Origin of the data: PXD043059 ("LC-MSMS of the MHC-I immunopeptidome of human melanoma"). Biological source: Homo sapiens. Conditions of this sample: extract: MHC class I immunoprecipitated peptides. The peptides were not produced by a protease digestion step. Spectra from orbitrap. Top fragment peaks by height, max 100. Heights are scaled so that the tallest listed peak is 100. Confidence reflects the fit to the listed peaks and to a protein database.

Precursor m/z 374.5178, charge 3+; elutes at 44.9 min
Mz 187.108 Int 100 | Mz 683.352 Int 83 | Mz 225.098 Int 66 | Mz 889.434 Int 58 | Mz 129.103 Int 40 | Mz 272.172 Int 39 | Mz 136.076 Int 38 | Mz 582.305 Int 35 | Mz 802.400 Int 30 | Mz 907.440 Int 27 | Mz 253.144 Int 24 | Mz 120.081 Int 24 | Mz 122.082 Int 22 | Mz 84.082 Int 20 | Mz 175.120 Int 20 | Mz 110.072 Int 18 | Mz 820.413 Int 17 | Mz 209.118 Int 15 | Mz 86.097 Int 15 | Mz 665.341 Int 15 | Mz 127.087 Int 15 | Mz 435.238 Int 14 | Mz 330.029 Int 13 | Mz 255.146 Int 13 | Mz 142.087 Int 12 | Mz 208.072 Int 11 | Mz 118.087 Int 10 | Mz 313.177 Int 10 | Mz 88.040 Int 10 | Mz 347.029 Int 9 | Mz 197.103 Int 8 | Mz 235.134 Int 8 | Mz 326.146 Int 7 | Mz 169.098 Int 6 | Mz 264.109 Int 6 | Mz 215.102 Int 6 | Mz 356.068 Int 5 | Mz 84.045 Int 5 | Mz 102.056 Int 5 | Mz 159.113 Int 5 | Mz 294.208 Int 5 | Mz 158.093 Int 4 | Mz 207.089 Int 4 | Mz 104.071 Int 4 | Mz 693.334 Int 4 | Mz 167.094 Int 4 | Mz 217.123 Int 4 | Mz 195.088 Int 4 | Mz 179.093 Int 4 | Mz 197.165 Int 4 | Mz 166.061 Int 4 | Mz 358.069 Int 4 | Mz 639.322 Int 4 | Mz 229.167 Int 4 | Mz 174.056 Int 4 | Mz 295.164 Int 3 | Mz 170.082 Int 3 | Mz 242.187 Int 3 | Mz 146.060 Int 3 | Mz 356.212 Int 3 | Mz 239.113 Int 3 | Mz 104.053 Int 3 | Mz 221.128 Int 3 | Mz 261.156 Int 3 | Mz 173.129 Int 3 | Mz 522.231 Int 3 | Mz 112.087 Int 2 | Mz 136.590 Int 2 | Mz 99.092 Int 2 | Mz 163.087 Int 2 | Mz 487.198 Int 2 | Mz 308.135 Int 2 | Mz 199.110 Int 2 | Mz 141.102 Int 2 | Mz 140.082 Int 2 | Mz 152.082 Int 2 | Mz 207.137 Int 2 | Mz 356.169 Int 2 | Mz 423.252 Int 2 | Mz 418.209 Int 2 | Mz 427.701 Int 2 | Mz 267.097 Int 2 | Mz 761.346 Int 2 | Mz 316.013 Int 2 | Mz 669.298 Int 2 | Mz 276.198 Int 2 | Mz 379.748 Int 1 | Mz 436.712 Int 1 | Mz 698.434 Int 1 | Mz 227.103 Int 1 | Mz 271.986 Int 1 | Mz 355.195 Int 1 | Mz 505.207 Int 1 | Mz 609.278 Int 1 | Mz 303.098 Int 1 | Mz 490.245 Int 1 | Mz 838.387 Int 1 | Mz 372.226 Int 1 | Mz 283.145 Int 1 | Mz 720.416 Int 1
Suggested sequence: DVSHTFYPR
Confidence: 0.99
Other candidates: -
Modifications: none | Chemical formula: C51H72N14O15 | Theoretical neutral mass: 1120.5302 Da | Mass error: +1.3 ppm | Explained intensity: 63% | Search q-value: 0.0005 | Source protein: 5'-nucleotidase domain-containing protein 3 (NT5DC3, Q86UY8) | Taxon: Homo sapiens | Observed mass: 1120.532 Da | Stretches of unproven order: D1-V2
Peak labels: 88.040 = a1, 110.072 = immonium H, 112.087 = immonium R-17, 120.081 = immonium F, 136.076 = immonium Y, 136.590 = y2^2, 158.093 = y1-17, 175.120 = y1, 187.108 = a2, 197.103 = int SH-28, 207.089 = int SH-18, 215.102 = b2, 225.098 = int SH, 239.113 = int HT, 255.146 = y2-17, 272.172 = y2, 283.145 = y4-17^2, 308.135 = int SHT-18, 326.146 = int SHT, 418.209 = y3-17, 435.238 = y3, 522.231 = b5-18, 582.305 = y4, 665.341 = y5-18, 669.298 = b6-18, 683.352 = y5, 802.400 = y6-18, 820.413 = y6, 889.434 = y7-18, 907.440 = y7